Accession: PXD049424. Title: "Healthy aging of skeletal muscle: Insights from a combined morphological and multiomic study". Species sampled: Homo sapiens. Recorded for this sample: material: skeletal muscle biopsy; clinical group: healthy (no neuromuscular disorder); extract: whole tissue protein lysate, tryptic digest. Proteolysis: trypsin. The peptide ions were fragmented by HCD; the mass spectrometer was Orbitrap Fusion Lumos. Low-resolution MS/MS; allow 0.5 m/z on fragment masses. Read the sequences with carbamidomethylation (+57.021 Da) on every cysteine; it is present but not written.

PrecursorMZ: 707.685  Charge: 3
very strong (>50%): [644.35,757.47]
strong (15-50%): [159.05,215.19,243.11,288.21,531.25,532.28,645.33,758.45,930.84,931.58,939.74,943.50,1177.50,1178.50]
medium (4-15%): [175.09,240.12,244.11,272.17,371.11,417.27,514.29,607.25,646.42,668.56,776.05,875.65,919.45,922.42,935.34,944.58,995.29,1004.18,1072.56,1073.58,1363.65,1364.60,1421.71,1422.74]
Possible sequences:
1. LEQAEKGYEEWLLNEIR with an M+1 precursor (tentative)
2. LEQAEKGYEEWLLN[+0.9840]EIR (speculative)
Neutral mass: 2120.033 Da (M+1 peak)
Annotated peaks, taking the likeliest candidate: 159.05: imm. W, 175.09: y1, 215.19: a2, 243.11: b2, 288.21: y2, 371.11: b3, 417.27: y3, 514.29: y4-NH3, 531.25: y4, 532.28: y4 M+1, 644.35: y5, 645.33: y5 M+1, 757.47: y6, 758.45: y6 M+1, 875.65: y14 2+, 919.45: b8, 939.74: y15 2+, 943.50: y7, 944.58: y7 M+1, 1004.18: y16 2+, 1072.56: y8, 1073.58: y8 M+1, 1177.50: b10, 1178.50: b10 M+1, 1363.65: b11, 1364.60: y10, 1421.71: y11, 1422.74: y11 M+1